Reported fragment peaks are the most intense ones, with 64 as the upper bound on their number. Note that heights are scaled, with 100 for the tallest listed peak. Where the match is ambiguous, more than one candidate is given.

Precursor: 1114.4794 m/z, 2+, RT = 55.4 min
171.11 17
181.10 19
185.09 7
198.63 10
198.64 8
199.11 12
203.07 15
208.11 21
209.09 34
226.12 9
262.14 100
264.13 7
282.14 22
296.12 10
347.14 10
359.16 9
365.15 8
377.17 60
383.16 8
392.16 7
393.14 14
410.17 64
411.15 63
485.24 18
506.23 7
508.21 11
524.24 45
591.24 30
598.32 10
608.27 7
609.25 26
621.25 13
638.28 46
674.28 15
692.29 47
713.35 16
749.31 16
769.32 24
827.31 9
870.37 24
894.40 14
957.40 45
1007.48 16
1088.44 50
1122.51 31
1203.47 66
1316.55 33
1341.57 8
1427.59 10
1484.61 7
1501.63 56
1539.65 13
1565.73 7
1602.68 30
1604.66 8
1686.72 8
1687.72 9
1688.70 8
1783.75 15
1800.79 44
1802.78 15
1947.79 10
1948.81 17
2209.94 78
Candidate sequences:
1) QPSDPTTGQIDMSTMNFN[+0.9840]DK (0.99)
Modifications: deamidation on N18 | Molecular formula: C91H142N24O37S2 | Monoisotopic mass: 2226.9409 Da | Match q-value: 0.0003 | Measured neutral mass: 2226.944 Da | Residues whose order the peaks leave open: Q1-P2, S3-D4, P5-T6, G8-Q9, D19-K20
Assignments: int. PT-CO = 171.11, int. PT-H2O = 181.10, int. PS = 185.09, int. PT = 199.11, int. SD = 203.07, b_2-H2O = 208.11, b_2-NH3 = 209.09, b_2 = 226.12, y_2 = 262.14, b_3-NH3 = 296.12, int. TMN = 347.14, y_3-H2O = 359.16, y_3 = 377.17, b_4-H2O = 410.17, b_4-NH3 = 411.15, int. PTTGQ = 485.24, y_4-H2O = 506.23, b_5-NH3 = 508.21, y_4 = 524.24, int. PTTGQI = 598.32, b_6-H2O = 608.27, b_6-NH3 = 609.25, y_5-NH3 = 621.25, y_5 = 638.28, y_6 = 769.32, y_7 = 870.37, b_9-H2O = 894.40, y_8 = 957.40, b_10-H2O = 1007.48, y_9 = 1088.44, b_11-H2O = 1122.51, y_10 = 1203.47, y_11 = 1316.55, b_13-NH3 = 1341.57, y_12-NH3 = 1427.59, y_13-NH3 = 1484.61, y_13 = 1501.63, y_14 = 1602.68, b_16-H2O = 1686.72, b_16-H2O iso1 = 1687.72, y_16-NH3 = 1783.75, y_16 = 1800.79, b_18-H2O = 1948.81

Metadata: Experimental condition: organism: Treponema phagedenis; material: cell pellet. Cleaved with trypsin. Data were collected on Q Exactive.